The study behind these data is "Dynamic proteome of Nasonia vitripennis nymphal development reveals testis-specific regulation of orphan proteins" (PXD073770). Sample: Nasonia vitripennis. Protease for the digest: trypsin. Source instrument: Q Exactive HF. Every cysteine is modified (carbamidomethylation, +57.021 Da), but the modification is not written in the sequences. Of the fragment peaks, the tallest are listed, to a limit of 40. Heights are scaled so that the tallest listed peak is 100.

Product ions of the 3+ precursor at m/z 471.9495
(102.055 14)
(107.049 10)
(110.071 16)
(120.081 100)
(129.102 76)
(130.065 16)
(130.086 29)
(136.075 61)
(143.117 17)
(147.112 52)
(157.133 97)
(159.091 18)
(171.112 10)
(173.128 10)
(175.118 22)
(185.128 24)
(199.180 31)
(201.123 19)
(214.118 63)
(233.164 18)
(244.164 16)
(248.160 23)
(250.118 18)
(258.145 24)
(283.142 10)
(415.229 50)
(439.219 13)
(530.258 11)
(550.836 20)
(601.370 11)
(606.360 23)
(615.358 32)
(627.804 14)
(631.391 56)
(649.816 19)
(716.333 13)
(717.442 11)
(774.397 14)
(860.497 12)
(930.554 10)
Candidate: ALEGINVKDLITK
P(correct): 99%
Calculated monoisotopic mass: 1412.8239 Da
Mass error: +2.0 ppm
Intensity explained: 35%
Backbone bonds with an ion: 6 of 12
Organism: Nasonia vitripennis
Precursor neutral mass: 1412.827 Da
Order not fixed by the main ion series: A1-L2, G4-I5, N6-V7, K8-I11
Fragment ions:
(102.055 14) (imm. E)
(107.049 10) (?)
(110.071 16) (?)
(120.081 100) (?)
(129.102 76) (y1-H2O)
(130.065 16) (?)
(130.086 29) (y1-NH3)
(136.075 61) (?)
(143.117 17) (?)
(147.112 52) (y1)
(157.133 97) (a2)
(159.091 18) (?)
(171.112 10) (?)
(173.128 10) (?)
(175.118 22) (?)
(185.128 24) (b2)
(199.180 31) (?)
(201.123 19) (?)
(214.118 63) (?)
(233.164 18) (?)
(244.164 16) (?)
(248.160 23) (y2)
(250.118 18) (?)
(258.145 24) (?)
(283.142 10) (?)
(415.229 50) (?)
(439.219 13) (?)
(530.258 11) (?)
(550.836 20) (y10++)
(601.370 11) (?)
(606.360 23) (?)
(615.358 32) (y11++)
(627.804 14) (?)
(631.391 56) (?)
(649.816 19) (?)
(716.333 13) (?)
(717.442 11) (y6)
(774.397 14) (?)
(860.497 12) (?)
(930.554 10) (y8)